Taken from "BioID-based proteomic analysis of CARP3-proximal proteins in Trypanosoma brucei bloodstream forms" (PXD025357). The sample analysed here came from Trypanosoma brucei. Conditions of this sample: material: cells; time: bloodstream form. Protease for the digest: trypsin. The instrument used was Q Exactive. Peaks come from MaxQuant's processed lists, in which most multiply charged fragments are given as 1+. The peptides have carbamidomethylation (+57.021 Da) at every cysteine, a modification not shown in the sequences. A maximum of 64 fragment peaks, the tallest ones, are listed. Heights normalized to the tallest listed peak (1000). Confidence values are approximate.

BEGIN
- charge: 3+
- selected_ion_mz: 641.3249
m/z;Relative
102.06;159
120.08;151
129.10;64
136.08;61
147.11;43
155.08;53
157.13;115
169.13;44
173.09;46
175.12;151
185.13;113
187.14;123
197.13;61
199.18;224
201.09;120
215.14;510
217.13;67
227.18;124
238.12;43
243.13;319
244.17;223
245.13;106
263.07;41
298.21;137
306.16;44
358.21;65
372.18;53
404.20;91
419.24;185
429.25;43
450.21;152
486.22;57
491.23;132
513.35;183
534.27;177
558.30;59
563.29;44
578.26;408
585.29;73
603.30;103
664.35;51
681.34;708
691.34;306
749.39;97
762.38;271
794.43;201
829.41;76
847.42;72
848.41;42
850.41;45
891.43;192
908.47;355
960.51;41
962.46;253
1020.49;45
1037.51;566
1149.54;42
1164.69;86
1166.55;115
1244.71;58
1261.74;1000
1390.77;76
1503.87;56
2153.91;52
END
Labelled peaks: {"147.11": "y1+ +K", "244.17": "y2+ +P", "404.20": "y3+ +C", "491.23": "y4+ +S", "578.26": "y5+ +S", "691.34": "y6+ +L", "762.38": "y7+ +A", "891.43": "y8+ +E", "962.46": "y9+ +A", "215.14": "b2+ +LT", "603.30": "b6+", "847.42": "b8+ +PF", "960.51": "b9+ +I", "129.10": "y1-H2O+", "197.13": "b2-H2O+", "486.22": "b5-H2O+", "585.29": "b6-H2O+", "829.41": "b8-H2O+", "187.14": "a2+", "358.21": "int. PFI", "429.25": "int. PFIA", "558.30": "int. PFIAE", "102.06": "imm. E", "120.08": "imm. F"}
Top hit: LTSDSVPFIAEALSSCPK
Confidence in the match: almost certain
PTMs: only the fixed ones
Share of listed intensity explained: 37%
Protein match: Paraflagellar rod component (Tb10.6k15.0810, Q38A18)
Location: 823-840